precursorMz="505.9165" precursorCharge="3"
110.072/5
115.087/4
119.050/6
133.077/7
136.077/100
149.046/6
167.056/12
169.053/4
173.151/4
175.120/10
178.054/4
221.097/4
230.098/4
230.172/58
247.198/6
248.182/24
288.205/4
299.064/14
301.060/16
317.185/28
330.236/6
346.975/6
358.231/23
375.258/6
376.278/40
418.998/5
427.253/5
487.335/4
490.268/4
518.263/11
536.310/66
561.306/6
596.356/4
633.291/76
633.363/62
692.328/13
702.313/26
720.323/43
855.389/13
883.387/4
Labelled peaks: y1 = 376.28 | y2 = 536.31 | y3 = 633.36 | y3(2+) = 317.19 | b1 = 358.23 | b2 = 518.26 | b3 = 633.29 | b4 = 720.32 | b5 = 883.39 | b4-H2O = 702.31 | a1 = 330.24 | a2 = 490.27 | a4 = 692.33 | a5 = 855.39 | Y immonium = 136.08 | cleaved tag = 230.17
Plausible peptides:
* [+229.1629]-QC[+57.0215]DSYPC[+57.0215]K[+229.1629] [99%]
Formula: C58[13C]8H104N14[15N]2O20S2
Monoisotopic mass: 1514.7263 Da
Precursor mass error: +0.9 ppm
Intensity explained: 77%
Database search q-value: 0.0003
Measured neutral mass: 1514.728 Da
Stretches of unproven order: none

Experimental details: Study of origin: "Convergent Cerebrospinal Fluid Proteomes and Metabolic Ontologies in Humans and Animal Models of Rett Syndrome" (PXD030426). The study's record names Homo sapiens and Rattus norvegicus. Proteolytic enzyme: trypsin. The instrument in this experiment was Orbitrap Fusion Lumos; ions were fragmented by HCD.